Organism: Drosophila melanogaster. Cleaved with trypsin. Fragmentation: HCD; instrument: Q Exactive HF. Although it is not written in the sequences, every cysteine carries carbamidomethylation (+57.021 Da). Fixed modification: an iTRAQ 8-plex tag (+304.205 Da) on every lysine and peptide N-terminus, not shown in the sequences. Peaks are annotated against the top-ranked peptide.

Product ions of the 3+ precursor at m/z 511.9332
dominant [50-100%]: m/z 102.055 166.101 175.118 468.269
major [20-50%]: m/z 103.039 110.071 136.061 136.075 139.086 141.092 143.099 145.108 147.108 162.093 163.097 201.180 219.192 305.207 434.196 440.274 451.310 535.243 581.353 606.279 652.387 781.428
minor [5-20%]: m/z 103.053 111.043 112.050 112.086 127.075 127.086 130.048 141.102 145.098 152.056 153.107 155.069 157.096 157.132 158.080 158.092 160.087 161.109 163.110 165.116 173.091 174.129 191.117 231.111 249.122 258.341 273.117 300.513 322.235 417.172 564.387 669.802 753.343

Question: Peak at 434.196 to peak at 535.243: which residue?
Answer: The spacing of 101.047 matches threonine (T), whose residue mass is 101.048.

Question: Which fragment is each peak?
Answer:
175.118: y1+
434.196: y4+
535.243: y5+
606.279: y6+
753.343: y7+
468.269: b1+
581.353: b2+
652.387: b3+
781.428: b4+
158.092: y1-NH3+
273.117: y2-NH3+
417.172: y4-NH3+
440.274: a1+
102.055: imm. E
112.086: imm. R-NH3
136.075: imm. Y
305.207: intact tag

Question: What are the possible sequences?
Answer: {"YLAEFATGSDR": "almost certain, 99%"}

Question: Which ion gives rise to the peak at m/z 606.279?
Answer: The ion y6+ accounts for m/z 606.279: the last 6 residues (ATGSDR), charge 1+.

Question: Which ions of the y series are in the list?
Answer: y1, y4, y5, y6 and y7.